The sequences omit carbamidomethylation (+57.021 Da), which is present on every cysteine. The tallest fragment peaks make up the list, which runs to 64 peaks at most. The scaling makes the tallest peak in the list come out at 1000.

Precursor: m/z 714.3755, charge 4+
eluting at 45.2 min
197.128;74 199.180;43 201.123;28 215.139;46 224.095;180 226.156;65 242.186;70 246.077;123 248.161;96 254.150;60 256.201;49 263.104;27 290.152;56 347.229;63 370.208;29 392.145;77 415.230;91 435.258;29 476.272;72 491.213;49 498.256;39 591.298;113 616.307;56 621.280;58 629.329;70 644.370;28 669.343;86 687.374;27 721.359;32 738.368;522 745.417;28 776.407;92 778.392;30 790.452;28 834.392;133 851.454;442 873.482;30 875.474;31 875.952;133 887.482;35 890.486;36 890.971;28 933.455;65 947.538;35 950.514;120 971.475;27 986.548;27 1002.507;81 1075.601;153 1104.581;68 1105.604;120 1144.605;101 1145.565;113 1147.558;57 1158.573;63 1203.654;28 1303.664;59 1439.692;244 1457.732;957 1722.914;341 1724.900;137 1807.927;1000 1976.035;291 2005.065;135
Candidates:
#1 KGFCQVNVVDRPGPPVGPVIFDEVTK [99%]
Monoisotopic mass: 2853.4847 Da
Precursor mass error: -4.1 ppm
Explained intensity: 57%
Bonds covered: 16 of 25
Protein's organism: Mus musculus
Neutral mass: 2853.473 Da
Peak identities:
197.128;74[internal-PV] 199.180;43[unassigned] 201.123;28[internal-VT] 215.139;46[unassigned] 224.095;180[unassigned] 226.156;65[unassigned] 242.186;70[unassigned] 246.077;123[unassigned] 248.161;96[y2] 254.150;60[internal-PVG] 256.201;49[unassigned] 263.104;27[internal-FD] 290.152;56[unassigned] 347.229;63[y3] 370.208;29[unassigned] 392.145;77[internal-FDE] 415.230;91[unassigned] 435.258;29[unassigned] 476.272;72[y4] 491.213;49[internal-FDEV] 498.256;39[unassigned] 591.298;113[y5] 616.307;56[unassigned] 621.280;58[b5] 629.329;70[unassigned] 644.370;28[unassigned] 669.343;86[unassigned] 687.374;27[unassigned] 721.359;32[unassigned] 738.368;522[y6] 745.417;28[y21+++] 776.407;92[unassigned] 778.392;30[unassigned] 790.452;28[unassigned] 834.392;133[b7] 851.454;442[y7] 873.482;30[unassigned] 875.474;31[unassigned] 875.952;133[b16++] 887.482;35[unassigned] 890.486;36[unassigned] 890.971;28[unassigned] 933.455;65[b8] 947.538;35[unassigned] 950.514;120[y8] 971.475;27[unassigned] 986.548;27[unassigned] 1002.507;81[unassigned] 1075.601;153[unassigned] 1104.581;68[y10] 1105.604;120[unassigned] 1144.605;101[unassigned] 1145.565;113[unassigned] 1147.558;57[b10] 1158.573;63[unassigned] 1203.654;28[y11] 1303.664;59[b11] 1439.692;244[unassigned] 1457.732;957[b13] 1722.914;341[unassigned] 1724.900;137[unassigned] 1807.927;1000[b17] 1976.035;291[unassigned] 2005.065;135[unassigned]

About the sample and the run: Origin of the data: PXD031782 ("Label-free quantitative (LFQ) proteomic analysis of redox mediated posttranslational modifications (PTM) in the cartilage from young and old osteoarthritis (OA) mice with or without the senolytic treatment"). Material from Mus musculus was analysed. Sample details: strain: C57BL/6; material: knee joint cartilage; health: osteoarthritis (anterior cruciate ligament transection). The protease here was trypsin. Spectra from Q Exactive HF.